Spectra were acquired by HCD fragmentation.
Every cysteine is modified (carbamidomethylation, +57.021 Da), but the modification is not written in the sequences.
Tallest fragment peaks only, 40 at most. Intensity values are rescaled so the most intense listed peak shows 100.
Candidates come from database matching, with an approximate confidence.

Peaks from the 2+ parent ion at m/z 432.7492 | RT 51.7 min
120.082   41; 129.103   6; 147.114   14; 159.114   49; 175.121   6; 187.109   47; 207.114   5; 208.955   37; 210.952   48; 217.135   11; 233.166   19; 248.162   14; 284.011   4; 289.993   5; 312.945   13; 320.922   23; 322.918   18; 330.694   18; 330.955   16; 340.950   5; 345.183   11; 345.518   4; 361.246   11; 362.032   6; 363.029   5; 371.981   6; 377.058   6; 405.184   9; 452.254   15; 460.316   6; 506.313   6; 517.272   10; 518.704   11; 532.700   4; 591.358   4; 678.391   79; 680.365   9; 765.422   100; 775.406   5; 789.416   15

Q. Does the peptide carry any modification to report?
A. Nope.

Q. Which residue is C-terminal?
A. K = lysine.

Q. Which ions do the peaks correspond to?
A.
765.422 y7
678.391 y6
159.114 a2
187.109 b2
330.694 y6-H2O^2
248.162 y2
147.114 y1
361.246 y3
405.184 b4
129.103 y1-H2O
460.316 y4
591.358 y5

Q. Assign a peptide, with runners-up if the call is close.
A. VSSMVLTK, probability 0.99

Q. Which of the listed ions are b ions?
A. b2 and b4.

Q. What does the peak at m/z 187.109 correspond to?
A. The identity of the m/z 187.109 peak is b2: the first 2 residues (VS), charge 1+.